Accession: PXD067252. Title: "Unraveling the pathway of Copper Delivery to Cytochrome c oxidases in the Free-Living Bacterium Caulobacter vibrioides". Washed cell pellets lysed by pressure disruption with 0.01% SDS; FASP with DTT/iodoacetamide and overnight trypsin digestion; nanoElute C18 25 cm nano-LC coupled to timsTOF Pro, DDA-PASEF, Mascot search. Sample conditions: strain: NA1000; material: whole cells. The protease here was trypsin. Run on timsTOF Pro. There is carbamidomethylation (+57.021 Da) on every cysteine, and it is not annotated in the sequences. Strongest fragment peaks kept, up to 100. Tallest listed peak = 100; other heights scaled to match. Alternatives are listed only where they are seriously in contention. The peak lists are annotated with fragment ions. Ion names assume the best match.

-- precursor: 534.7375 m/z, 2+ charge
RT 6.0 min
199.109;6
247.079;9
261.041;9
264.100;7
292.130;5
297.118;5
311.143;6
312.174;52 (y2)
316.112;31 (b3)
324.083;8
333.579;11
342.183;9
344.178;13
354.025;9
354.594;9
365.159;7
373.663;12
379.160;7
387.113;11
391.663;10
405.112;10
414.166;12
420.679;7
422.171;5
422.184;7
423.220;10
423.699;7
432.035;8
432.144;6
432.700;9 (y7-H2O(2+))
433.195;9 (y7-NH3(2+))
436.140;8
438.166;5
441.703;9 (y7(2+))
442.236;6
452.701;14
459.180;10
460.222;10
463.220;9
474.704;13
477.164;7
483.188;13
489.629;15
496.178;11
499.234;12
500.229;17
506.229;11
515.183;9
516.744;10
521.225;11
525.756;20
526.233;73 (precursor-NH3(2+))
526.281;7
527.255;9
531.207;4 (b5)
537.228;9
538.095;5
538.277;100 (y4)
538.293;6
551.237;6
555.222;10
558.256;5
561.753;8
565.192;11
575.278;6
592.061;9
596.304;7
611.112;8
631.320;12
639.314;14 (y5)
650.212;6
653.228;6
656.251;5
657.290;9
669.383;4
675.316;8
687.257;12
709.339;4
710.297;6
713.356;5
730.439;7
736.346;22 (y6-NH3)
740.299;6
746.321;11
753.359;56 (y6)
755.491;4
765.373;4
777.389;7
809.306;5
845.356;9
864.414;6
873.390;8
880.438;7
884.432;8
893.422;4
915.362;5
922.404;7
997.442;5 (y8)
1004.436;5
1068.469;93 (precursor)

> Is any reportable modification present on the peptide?
Yes. On the peptide: deamidation on Q3.

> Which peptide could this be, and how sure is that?
1. ADQ(+0.98)NTPEHR (almost certain)